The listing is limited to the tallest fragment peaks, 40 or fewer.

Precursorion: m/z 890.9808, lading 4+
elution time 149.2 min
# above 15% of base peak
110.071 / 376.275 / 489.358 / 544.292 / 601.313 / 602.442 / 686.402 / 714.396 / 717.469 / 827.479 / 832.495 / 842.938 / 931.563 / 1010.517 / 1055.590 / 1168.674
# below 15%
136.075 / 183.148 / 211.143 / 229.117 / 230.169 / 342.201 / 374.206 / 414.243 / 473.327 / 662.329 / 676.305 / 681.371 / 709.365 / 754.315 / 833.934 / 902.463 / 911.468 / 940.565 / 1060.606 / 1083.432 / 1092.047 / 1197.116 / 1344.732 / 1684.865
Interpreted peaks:
m/z 110.071: immonium H
m/z 136.075: immonium Y
m/z 183.148: int(LP-CO)
m/z 211.143: int(LP)
m/z 229.117: int(LD)
m/z 230.169: intact tag
m/z 342.201: int(ILD)
m/z 374.206: int(PLY)
m/z 376.275: y1
m/z 489.358: y2
m/z 544.292: b3
m/z 601.313: b4
m/z 602.442: y3
m/z 676.305: int(PTHPQD)
m/z 686.402: a5
m/z 709.365: int(PLYPTH)
m/z 714.396: b5
m/z 717.469: y4
m/z 754.315: int(PQDFHE)
m/z 827.479: b6
m/z 832.495: y5
m/z 833.934: y12-H2O²⁺
m/z 842.938: y12²⁺
m/z 902.463: y13-H2O²⁺
m/z 911.468: y13²⁺
m/z 931.563: y6
m/z 940.565: b7
m/z 1010.517: y15²⁺
m/z 1055.590: b8
m/z 1060.606: y7
m/z 1092.047: y16²⁺
m/z 1168.674: b9
m/z 1197.116: y18²⁺
m/z 1344.732: y9
m/z 1684.865: y12
Sequence: [TMT6plex]-AQDGIILDLPLYPTHPQDFHEVDDLIK[TMT6plex], firm
PTMs: a TMT 6/10/11-plex tag on the N-terminus and a TMT 6/10/11-plex tag on K27
Formula: C158[13C]8H256N36[15N]2O48
Monoisotopic mass: 3559.8968 Da
Precursor mass error: -0.8 ppm
Bond coverage: 19 of 26
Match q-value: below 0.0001
From protein: Phenazine biosynthesis like protein domain containing (PBLD, A0ABI7ZBV2)
Location: 115-141
Residues whose order the peaks leave open: A1-D3, P10-L11, P13-T14, P16-D18, F19-H20

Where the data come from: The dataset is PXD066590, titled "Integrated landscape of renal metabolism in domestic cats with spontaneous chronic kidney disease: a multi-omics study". Biological source: Felis catus. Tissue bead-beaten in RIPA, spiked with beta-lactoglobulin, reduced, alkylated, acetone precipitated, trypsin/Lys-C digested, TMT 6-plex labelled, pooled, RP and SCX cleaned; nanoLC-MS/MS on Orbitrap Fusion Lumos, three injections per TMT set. Sample details: material: kidney cortex. Proteins were digested with trypsin. Mass spectrometer: Orbitrap Fusion Lumos.